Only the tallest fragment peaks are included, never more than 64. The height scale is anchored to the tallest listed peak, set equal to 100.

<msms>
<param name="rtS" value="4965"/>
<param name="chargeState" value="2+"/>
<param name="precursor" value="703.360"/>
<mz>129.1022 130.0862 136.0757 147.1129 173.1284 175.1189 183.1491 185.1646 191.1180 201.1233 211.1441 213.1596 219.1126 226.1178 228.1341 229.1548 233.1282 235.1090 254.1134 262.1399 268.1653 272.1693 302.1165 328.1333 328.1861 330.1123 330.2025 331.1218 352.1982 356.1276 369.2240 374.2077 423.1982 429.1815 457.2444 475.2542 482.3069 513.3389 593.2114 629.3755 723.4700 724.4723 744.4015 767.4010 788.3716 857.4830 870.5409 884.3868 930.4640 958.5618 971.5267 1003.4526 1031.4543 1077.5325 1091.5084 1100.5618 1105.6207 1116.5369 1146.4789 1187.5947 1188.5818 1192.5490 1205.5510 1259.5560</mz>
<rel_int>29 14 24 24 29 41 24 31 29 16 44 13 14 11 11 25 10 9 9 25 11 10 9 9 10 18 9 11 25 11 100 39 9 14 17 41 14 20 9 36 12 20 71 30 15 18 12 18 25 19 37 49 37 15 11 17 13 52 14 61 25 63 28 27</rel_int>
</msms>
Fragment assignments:
ion	m/z
y1 +R	175.12
y2 +P	272.17
y3 +P	369.22
y4 +I	482.31
y5 +F	629.38
y6 +D	744.40
y7 +I	857.48
y8 +N	971.53
y9 +E	1100.56
y10 +S	1187.59
b2 +AF	219.11
y3-NH3	352.20
b10-H2O	1116.54
a2	191.12
internal-SEN	331.12
Sequence: AFSENIDFIPPR (prob. 0.99)
Mods: none
Elemental formula: C65H96N16O19
Theoretical neutral mass: 1404.7038 Da
Bond coverage: 10 of 11
Protein match: Uncharacterized protein (g.10004, A0A1B6F503)
Specificity: one end was not made by the enzyme

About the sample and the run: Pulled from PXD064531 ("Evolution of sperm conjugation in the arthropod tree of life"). For digestion, trypsin was used. MS/MS acquired on Orbitrap Fusion Lumos.